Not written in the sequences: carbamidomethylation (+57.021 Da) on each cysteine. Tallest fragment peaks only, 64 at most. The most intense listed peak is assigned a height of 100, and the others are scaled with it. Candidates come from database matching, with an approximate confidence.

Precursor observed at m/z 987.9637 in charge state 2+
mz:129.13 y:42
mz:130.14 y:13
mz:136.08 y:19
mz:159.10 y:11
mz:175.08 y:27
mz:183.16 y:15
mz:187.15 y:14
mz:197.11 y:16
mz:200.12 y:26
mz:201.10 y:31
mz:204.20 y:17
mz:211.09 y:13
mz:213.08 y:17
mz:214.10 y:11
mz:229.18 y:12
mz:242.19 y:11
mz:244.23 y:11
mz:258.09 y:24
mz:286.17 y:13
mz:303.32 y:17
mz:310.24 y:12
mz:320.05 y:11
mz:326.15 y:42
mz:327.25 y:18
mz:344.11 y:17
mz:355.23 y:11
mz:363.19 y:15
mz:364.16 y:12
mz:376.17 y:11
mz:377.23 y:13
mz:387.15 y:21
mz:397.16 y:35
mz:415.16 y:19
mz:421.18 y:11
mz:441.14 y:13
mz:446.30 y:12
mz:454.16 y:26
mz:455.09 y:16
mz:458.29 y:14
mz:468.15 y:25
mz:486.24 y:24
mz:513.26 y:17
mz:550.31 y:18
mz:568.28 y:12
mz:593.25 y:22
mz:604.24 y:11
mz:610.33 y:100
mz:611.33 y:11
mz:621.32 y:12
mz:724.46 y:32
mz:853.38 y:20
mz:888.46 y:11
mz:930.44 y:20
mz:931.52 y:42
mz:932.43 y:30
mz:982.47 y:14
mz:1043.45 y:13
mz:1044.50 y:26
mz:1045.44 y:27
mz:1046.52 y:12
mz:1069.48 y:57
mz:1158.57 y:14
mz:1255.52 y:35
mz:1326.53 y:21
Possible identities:
- EVDAAYAWSEENPPLQR - 0.99
Modified residues: none; Calculated monoisotopic mass: 1973.9119 Da; Precursor mass error: +0.5 ppm; Intensity explained: 49%; Precursor neutral mass: 1973.913 Da; Residues the ladder does not order: E1-V2, P14-Q16
Matched peaks: 136.08 (immonium Y); 159.10 (immonium W); 175.08 (y1); 201.10 (a2); 211.09 (b2-H2O); 229.18 (b2); 286.17 (y2-NH3); 326.15 (b3-H2O); 344.11 (b3); 387.15 (a4); 397.16 (b4-H2O); 415.16 (b4); 458.29 (a5); 468.15 (b5-H2O); 486.24 (b5); 513.26 (y4); 610.33 (y5); 611.33 (y5+i); 621.32 (a6); 724.46 (y6); 853.38 (y7); 982.47 (y8); 1069.48 (y9); 1255.52 (y10); 1326.53 (y11)

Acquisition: The analysed material came from Salmonella phage SPN3US. Sample conditions: material: cells; medium: M9CA medium with glucose. Digestion: trypsin. Instrument of acquisition: Orbitrap Fusion Lumos. Low-resolution MS/MS; allow 0.5 m/z on fragment masses.